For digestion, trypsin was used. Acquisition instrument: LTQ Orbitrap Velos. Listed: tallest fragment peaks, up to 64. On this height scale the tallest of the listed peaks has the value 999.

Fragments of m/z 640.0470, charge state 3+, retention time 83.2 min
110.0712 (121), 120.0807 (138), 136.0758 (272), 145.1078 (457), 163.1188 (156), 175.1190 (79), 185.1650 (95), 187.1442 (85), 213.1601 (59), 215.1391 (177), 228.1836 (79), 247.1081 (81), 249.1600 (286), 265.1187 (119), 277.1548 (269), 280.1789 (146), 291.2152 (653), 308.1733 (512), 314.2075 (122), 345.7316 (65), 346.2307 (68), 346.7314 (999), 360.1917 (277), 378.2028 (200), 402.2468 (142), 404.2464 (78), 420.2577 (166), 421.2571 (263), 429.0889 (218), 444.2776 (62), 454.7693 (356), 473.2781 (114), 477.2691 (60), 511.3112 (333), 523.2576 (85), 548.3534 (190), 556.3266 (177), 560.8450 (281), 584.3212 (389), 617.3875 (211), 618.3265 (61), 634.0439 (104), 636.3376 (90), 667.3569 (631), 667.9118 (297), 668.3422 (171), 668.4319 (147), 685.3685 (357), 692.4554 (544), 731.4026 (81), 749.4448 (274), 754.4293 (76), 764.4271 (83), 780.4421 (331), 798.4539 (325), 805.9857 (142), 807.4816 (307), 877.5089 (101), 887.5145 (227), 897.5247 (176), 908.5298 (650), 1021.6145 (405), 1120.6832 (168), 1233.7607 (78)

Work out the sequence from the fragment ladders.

Precursor neutral mass is 1917.119 Da (m/z 640.0470, charge state 3+).

Here is the y series, read from the C-terminus and starting from water plus a proton (19.018):
y1 291.2152: +272.1974 = K(+144.10)
y2 420.2577: +129.0425 = E
y3 692.4554: +272.1977 = K(+144.10)
y4 807.4816: +115.0262 = D
y5 908.5298: +101.0482 = T
y6 1021.6145: +113.0847 = L/I
y7 1120.6832: +99.0687 = V
y8 1233.7607: +113.0775 = L/I
Beyond the last y ion, up to the whole peptide (MH+): 684.37 = an unread stretch

b ions: N-terminus first, starting mass one proton (1.007):
b1 308.1733: +307.1660 = Y with the terminal +144.10
b2 421.2571: +113.0838 = L/I
b3 584.3212: +163.0641 = Y
b4 685.3685: +101.0473 = T
b5 798.4539: +113.0854 = L/I
b6 897.5247: +99.0708 = V

(+144.10)-YLYTLVITDK(+144.10)EK(+144.10), calculated mass 1917.119 Da, is the peptide that was matched. The ladders do not distinguish L from I.

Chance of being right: 0.99
Assignments:
- 291.2152: y1
- 420.2577: y2
- 692.4554: y3
- 346.7314: y3++
- 807.4816: y4
- 404.2464: y4++
- 908.5298: y5
- 454.7693: y5++
- 1021.6145: y6
- 511.3112: y6++
- 1120.6832: y7
- 560.8450: y7++
- 1233.7607: y8
- 617.3875: y8++
- 667.9118: y9++
- 749.4448: y10++
- 805.9857: y11++
- 308.1733: b1
- 421.2571: b2
- 584.3212: b3
- 685.3685: b4
- 798.4539: b5
- 897.5247: b6
- 402.2468: y2-H2O
- 667.3569: b4-H2O
- 780.4421: b5-H2O
- 280.1789: a1
- 556.3266: a3
- 634.0439: prec-H2O+++
- 185.1650: internal-LV-CO
- 187.1442: internal-TL-CO
- 213.1601: internal-LV
- 215.1391: internal-TL
- 247.1081: internal-YT-H2O
- 249.1600: internal-LY-CO
- 265.1187: internal-YT
- 277.1548: internal-LY
- 314.2075: internal-TLV
- 360.1917: internal-LYT-H2O
- 378.2028: internal-LYT
- 477.2691: internal-YTLV
- 618.3265: internal-TDK(+144.10)E
- 136.0758: imm. Y
- 145.1078: tag ion